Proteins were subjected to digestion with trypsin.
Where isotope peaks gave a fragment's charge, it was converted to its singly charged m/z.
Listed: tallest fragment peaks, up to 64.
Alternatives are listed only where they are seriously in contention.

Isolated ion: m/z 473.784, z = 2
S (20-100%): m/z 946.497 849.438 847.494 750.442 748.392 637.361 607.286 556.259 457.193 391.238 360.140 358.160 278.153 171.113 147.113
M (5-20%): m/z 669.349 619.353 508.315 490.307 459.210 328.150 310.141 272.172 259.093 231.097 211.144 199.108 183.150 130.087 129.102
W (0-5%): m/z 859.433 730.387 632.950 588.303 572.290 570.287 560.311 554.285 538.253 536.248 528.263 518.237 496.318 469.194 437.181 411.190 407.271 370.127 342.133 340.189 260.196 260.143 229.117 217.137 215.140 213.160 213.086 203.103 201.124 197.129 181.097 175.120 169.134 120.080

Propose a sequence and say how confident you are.
- VPLETFIK	0.99

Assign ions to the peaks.
imm. F = 120.080 | y1-H2O = 129.102 | y1-NH3 = 130.087 | y1 = 147.113 | a2 = 169.134 | b2 = 197.129 | y2 = 260.196 | internal-PLE = 340.189 | y3 = 407.271 | y4-H2O = 490.307 | y4 = 508.315 | internal-PLETF = 588.303 | y5-H2O = 619.353 | y5 = 637.361 | y6 = 750.442 | y7 = 847.494

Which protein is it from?
Uncharacterized protein LOC113494674 (LOC113494674, A0A7E5VKN5, Trichoplusia ni), residues 351 to 358.

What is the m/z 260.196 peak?
m/z 260.196, ion y2, the last 2 residues (IK), charge 1+.